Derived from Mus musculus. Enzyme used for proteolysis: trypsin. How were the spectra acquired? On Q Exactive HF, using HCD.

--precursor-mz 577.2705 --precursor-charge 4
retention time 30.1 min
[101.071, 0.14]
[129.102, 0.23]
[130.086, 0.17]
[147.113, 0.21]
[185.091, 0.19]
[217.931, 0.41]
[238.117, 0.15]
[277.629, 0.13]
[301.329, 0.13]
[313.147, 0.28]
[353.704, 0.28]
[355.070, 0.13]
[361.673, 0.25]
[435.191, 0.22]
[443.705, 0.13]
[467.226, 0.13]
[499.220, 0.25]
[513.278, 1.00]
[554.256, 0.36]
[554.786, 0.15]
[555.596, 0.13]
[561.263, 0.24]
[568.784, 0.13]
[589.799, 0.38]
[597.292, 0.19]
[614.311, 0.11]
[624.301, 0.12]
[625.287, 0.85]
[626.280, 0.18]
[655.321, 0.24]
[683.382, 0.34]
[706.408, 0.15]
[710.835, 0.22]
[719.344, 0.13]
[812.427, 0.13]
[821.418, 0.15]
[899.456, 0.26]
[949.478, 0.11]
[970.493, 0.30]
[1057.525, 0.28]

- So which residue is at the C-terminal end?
  Lysine (K)

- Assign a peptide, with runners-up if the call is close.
  MRHEAPM[Oxidation]QMASAQDARFGQK, probability 99%

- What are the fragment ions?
  imm(Q) (101.071), y(1)-H2O (129.102), y(1)-NH3 (130.086), y(1) (147.113), b(4)++ (277.629), b(5)++ (313.147), y(6)++ (353.704), b(6)++ (361.673), b(7)++ (435.191), b(8)++ (499.220), b(4) (554.256), y(15)+++ (561.263), y(11)++ (589.799), a(5) (597.292), b(5) (625.287), y(12)++ (655.321), y(13)-NH3++ (710.835), y(13)++ (719.344), y(7) (821.418), y(8) (949.478)

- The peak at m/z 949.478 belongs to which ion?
  m/z 949.478, ion y(8), the last 8 residues (QDARFGQK), charge 1+.

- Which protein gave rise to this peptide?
  Ras-related protein Rab-3C (Rab3c, P62823), residues 1 to 20.

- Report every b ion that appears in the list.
  b4, b5, b6, b7 and b8.

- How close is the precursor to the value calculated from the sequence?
  We calculate m/z 577.2701, so the error is +0.6 ppm.